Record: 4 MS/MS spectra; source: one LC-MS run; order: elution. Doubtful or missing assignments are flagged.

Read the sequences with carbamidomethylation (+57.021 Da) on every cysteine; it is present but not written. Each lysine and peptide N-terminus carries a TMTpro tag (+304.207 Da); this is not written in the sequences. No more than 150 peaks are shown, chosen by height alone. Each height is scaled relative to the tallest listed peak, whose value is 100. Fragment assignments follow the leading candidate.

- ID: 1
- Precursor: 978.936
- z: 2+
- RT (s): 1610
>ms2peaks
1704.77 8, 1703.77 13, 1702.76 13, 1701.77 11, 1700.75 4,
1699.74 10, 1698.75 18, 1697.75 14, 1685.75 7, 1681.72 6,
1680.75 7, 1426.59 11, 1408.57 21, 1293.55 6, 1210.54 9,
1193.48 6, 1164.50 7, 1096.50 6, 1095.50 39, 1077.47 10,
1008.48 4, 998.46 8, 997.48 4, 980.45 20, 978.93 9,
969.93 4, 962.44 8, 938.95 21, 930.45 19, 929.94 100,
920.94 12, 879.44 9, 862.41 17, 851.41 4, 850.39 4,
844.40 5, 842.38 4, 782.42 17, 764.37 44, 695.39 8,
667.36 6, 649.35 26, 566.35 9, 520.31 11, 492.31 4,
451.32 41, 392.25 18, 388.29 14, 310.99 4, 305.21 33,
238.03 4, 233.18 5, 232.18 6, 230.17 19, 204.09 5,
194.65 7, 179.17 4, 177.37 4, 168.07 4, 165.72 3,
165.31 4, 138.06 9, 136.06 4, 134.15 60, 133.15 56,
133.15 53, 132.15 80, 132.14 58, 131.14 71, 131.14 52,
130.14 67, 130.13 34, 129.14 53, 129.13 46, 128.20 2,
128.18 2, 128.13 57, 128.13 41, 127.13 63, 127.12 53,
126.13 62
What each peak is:
451.32  y1 +K
566.35  y2 +D
695.39  y3 +E
782.42  y4 +S
1193.48  y7 +S(ph)ED
392.25  b1 +S
520.31  b2 +Q
649.35  b3 +E
764.37  b4 +D
879.44  y5-H2O
1008.48  y6-H2O
1210.54  y8-H3PO4
962.44  b6-H3PO4
1077.47  b7-H3PO4
1164.50  b8-H3PO4
1293.55  b9-H3PO4
1408.57  b10-H3PO4
492.31  a2
929.94  prec-H3PO4^2
969.93  prec-H2O^2
978.93  prec^2
305.21  whole tag
126.13  reporter
127.12  reporter
127.13  reporter
128.13  reporter
128.13  reporter
129.13  reporter
129.14  reporter
130.13  reporter
130.14  reporter
131.14  reporter
131.14  reporter
132.14  reporter
132.15  reporter
133.15  reporter
133.15  reporter
134.15  reporter
930.45  prec-H3PO4^2 13C
Leading candidate: SQEDS(ph)EDSEDK - likely, 70%; or SQEDSEDS(ph)EDK - unlikely, 25%
Positional isomers that this scan does not fully resolve.
Species: Homo sapiens

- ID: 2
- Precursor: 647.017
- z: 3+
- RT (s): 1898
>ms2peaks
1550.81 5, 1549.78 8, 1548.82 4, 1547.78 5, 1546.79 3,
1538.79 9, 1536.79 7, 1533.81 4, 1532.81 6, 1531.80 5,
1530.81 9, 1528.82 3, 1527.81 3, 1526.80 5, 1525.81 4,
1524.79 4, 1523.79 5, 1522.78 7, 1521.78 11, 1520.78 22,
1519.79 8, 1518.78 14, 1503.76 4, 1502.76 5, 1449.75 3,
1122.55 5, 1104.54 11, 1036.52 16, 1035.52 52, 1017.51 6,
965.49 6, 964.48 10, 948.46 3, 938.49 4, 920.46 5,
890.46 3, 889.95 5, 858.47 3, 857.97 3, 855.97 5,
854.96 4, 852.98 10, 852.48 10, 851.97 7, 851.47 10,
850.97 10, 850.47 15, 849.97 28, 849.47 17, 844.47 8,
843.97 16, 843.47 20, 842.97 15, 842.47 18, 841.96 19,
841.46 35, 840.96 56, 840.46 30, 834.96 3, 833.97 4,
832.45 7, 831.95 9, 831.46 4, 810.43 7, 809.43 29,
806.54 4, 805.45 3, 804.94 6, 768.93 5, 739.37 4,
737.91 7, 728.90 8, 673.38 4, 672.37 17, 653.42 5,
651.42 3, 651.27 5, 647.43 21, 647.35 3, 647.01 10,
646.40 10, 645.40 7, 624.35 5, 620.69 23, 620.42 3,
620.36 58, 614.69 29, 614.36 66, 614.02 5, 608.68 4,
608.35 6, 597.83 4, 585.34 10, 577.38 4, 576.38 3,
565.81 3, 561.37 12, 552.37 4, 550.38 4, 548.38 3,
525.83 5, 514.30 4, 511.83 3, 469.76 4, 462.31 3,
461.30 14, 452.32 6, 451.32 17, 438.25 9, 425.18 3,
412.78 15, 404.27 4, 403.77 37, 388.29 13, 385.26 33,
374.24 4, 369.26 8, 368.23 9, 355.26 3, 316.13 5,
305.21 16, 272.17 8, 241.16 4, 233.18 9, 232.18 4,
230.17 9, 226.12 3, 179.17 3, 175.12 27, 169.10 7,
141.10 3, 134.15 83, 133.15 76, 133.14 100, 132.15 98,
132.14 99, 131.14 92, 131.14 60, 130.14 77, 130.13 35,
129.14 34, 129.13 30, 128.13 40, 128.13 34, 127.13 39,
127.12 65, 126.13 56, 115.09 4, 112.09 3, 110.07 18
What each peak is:
175.12  y1 +R
385.26  y3 +PI
514.30  y4 +E
585.34  y5 +A
672.37  y6 +S
809.43  y7 +H
1035.52  y9 +PE
369.26  b1^2 +K
565.81  b4^2 +S(ph)PE
368.23  y3-NH3
920.46  y8-H2O
1017.51  y9-H2O
1104.54  y10-H3PO4
806.54  b2-H3PO4
403.77  b2-H3PO4^2
1536.79  b8-H2O
728.90  b8-H3PO4^2
833.97  b10-H3PO4^2
614.36  prec-H3PO4^3
647.01  prec^3
425.18  EHSA internal
651.27  PEHSAE internal
110.07  H immonium
112.09  R-NH3 immonium
305.21  whole tag
126.13  reporter
127.12  reporter
127.13  reporter
128.13  reporter
128.13  reporter
129.13  reporter
129.14  reporter
130.13  reporter
130.14  reporter
131.14  reporter
131.14  reporter
132.14  reporter
132.15  reporter
133.14  reporter
133.15  reporter
134.15  reporter
404.27  b2-H3PO4^2 13C
614.69  prec-H3PO4^3 13C
647.35  prec^3 13C
810.43  y7 13C
1036.52  y9 13C
Leading candidate: KS(ph)PEHSAEPIR - confident, 99%
Elemental formula: C69[13C]14H138N19[15N]4O27P | Intensity explained: 61% | Species: Homo sapiens

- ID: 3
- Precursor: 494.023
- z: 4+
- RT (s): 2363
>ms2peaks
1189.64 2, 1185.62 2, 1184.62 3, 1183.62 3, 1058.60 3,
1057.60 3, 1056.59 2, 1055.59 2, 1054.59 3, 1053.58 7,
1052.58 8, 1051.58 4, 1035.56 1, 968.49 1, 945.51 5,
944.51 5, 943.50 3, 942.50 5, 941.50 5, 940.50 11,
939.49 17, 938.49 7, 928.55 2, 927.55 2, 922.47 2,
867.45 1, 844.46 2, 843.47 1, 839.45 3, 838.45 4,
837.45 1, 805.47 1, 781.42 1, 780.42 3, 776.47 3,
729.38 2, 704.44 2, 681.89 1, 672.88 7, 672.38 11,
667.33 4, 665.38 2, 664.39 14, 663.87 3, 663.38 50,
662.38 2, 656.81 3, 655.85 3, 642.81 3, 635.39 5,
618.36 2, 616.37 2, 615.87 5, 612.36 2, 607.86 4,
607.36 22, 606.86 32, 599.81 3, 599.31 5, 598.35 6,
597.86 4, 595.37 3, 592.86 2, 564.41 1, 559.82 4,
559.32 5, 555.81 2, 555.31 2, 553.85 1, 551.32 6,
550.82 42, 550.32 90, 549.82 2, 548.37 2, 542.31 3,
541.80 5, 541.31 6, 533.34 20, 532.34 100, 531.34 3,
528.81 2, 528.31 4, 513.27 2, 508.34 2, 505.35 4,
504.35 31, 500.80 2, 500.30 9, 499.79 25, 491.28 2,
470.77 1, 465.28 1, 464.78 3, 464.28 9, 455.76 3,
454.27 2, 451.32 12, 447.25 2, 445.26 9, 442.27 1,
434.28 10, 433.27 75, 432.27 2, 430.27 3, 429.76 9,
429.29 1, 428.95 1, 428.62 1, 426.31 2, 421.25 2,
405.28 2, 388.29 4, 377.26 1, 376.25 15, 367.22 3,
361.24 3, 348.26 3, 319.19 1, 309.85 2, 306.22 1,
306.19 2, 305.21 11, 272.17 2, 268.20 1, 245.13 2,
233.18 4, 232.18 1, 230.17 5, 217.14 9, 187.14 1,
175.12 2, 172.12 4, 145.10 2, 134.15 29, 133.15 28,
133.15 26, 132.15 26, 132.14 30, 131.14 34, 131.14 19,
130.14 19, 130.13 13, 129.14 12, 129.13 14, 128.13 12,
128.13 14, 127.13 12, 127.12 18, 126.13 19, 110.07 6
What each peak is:
451.32  y1 +K
361.24  y3^2 +NR
429.76  y4^2 +H
513.27  y5^2 +S(ph)
599.31  y7^2 +TA
655.85  y8^2 +I
376.25  b1 +A
433.27  b2 +G
532.34  b3 +V
663.38  b4 +M
776.47  b5 +I
704.44  y3-NH3
421.25  y4-NH3^2
927.55  y5-H3PO4
464.28  y5-H3PO4^2
499.79  y6-H3PO4^2
550.32  y7-H3PO4^2
606.86  y8-H3PO4^2
672.38  y9-H3PO4^2
348.26  a1
405.28  a2
504.35  a3
635.39  a4
217.14  MI-CO internal
245.13  MI internal
110.07  H immonium
305.21  whole tag
126.13  reporter
127.12  reporter
127.13  reporter
128.13  reporter
128.13  reporter
129.13  reporter
129.14  reporter
130.13  reporter
130.14  reporter
131.14  reporter
131.14  reporter
132.14  reporter
132.15  reporter
133.15  reporter
133.15  reporter
134.15  reporter
306.22  whole tag 13C
377.26  b1 13C
430.27  y4^2 13C
434.28  b2 13C
464.78  y5-H3PO4^2 13C
465.28  y5-H3PO4^2 13C2
500.30  y6-H3PO4^2 13C
500.80  y6-H3PO4^2 13C2
505.35  a3 13C
533.34  b3 13C
550.82  y7-H3PO4^2 13C
551.32  y7-H3PO4^2 13C2
599.81  y7^2 13C
607.36  y8-H3PO4^2 13C
607.86  y8-H3PO4^2 13C2
664.39  b4 13C
672.88  y9-H3PO4^2 13C
928.55  y5-H3PO4 13C
Leading candidate: AGVMITAS(ph)HNRK - confident, 99%
Elemental formula: C69[13C]14H144N21[15N]4O25PS | Intensity explained: 79% | Species: Homo sapiens

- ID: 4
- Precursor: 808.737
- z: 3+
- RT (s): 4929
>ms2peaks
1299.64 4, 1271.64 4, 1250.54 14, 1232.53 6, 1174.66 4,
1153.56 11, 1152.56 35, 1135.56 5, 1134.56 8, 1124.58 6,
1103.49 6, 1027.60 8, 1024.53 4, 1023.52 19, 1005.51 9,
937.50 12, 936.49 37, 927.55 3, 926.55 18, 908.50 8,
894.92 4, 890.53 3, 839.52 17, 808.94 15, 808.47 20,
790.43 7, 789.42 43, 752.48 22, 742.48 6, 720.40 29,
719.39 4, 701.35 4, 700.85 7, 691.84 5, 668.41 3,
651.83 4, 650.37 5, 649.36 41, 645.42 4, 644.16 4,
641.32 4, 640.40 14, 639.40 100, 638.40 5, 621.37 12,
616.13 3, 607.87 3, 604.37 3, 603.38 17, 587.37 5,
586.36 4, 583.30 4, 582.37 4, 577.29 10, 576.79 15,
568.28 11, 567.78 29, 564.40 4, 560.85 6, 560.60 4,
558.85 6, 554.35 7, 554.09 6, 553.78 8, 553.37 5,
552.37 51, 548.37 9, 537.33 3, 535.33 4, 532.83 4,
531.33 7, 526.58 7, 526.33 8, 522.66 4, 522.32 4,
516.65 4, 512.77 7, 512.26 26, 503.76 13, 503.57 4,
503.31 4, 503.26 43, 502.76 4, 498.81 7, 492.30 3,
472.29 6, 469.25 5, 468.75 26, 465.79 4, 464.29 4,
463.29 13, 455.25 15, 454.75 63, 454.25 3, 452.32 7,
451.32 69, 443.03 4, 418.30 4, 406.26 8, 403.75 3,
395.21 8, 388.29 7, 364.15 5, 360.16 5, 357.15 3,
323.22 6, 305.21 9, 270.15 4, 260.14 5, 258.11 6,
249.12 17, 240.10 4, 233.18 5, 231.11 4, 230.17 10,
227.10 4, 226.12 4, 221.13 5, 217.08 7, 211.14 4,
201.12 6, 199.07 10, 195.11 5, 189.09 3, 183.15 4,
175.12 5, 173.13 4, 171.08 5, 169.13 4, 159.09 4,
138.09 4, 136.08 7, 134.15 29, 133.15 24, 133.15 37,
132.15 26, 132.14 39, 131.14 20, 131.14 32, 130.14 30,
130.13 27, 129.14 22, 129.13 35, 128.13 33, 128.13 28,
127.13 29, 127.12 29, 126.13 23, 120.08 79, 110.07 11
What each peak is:
451.32  y1 +K
552.37  y2 +T
639.40  y3 +S
752.48  y4 +L
839.52  y5 +S
926.55  y6 +S
1027.60  y7 +T
1174.66  y8 +F
406.26  b1 +T
463.29  b2 +G
649.36  b3 +W
720.40  b4 +A
1250.54  b8
789.42  b5-H3PO4
936.49  b6-H3PO4
1023.52  b7-H3PO4
1103.49  b7-H2O
1152.56  b8-H3PO4
1232.53  b8-H2O
1299.64  b9-H3PO4
621.37  a3
171.08  TS-H2O internal
173.13  SL-CO internal
189.09  TS internal
199.07  SE-H2O internal
201.12  SL internal
217.08  SE internal
221.13  FT-CO internal
231.11  FT-H2O internal
249.12  FT internal
364.15  FSE internal
120.08  F immonium
159.09  W immonium
305.21  whole tag
126.13  reporter
127.12  reporter
127.13  reporter
128.13  reporter
128.13  reporter
129.13  reporter
129.14  reporter
130.13  reporter
130.14  reporter
131.14  reporter
131.14  reporter
132.14  reporter
132.15  reporter
133.15  reporter
133.15  reporter
134.15  reporter
452.32  y1 13C
464.29  b2 13C
553.37  y2 13C
640.40  y3 13C
650.37  b3 13C
790.43  b5-H3PO4 13C
927.55  y6 13C
937.50  b6-H3PO4 13C
1024.53  b7-H3PO4 13C
1153.56  b8-H3PO4 13C
Leading candidate: TGWAS(ph)FSEFTSSLSTK - confident, 99%
Elemental formula: C94[13C]14H165N20[15N]4O36P | Intensity explained: 64% | Species: Homo sapiens

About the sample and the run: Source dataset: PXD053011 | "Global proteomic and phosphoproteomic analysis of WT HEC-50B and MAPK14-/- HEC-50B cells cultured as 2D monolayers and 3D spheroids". Material from Homo sapiens was analysed. The study asks how 3D spheroid culture, which mimics malignant peritoneal effusion, changes the proteome and phosphoproteome of high grade endometrial carcinoma cells, and whether the kinase MAPK14 (p38a) is needed for these changes. Wild type and MAPK14 knockout HEC-50B cells were grown as 2D monolayers or 3D spheroids for 12 days in biological triplicate, then TMTpro 16plex labelled and pooled. These runs are the phosphopeptide-enriched fractions of the pooled plex. Sample conditions: strain: HEC-50B; material: cells; time: 12 days culture; extract: phosphopeptides (Fe-NTA enrichment); mixed conditions: wild type and MAPK14 knockout, 2D monolayer and 3D spheroid; fraction: 3. Protease for the digest: trypsin. The fragmentation method was HCD, and the measurements were made on Orbitrap Exploris 480.